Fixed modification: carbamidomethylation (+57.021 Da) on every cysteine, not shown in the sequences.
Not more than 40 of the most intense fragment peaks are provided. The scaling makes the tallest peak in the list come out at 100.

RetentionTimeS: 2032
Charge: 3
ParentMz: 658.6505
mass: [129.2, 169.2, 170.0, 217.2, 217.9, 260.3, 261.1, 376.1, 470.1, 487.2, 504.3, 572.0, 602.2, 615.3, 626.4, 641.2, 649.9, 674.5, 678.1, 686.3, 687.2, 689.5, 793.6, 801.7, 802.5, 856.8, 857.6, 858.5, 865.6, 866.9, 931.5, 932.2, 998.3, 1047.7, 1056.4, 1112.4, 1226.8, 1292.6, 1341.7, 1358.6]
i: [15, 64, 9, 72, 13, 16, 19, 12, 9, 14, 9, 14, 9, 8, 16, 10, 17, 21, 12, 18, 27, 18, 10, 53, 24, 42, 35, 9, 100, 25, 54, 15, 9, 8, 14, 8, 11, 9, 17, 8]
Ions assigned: 129.2 [y(1)-H2O], 217.2 [a(2)], 261.1 [y(2)], 376.1 [y(3)], 487.2 [y(4)-NH3], 504.3 [y(4)], 674.5 [y(6)], 686.3 [y(12)(2+)], 801.7 [y(14)(2+)], 865.6 [y(15)(2+)], 931.5 [y(8)]
Suggested sequence: LMQDDNRGLEQGIQDNK
ID confidence: 99%
Molecular formula: C79H132N26O31S
Mass error: +1.2 ppm
Share of listed intensity explained: 44%
Cleavages seen: 8 of 16
Protein: Alpha-mannosidase 2 (MAN2A1, Q16706)
Residues: 958-974
Species: Homo sapiens
Stretches of unproven order: L1-M2, N6-L9, E10-Q11, G12-I13, N16-K17

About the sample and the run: The sample is from Homo sapiens. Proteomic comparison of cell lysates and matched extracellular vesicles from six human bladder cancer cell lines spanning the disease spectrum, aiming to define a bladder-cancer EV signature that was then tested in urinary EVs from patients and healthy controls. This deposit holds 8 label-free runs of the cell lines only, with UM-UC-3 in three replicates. Proteolytic enzyme: trypsin. Recorded with HCD fragmentation (instrument: Orbitrap Eclipse). Fragments were measured at unit resolution, so match them within 0.5 m/z.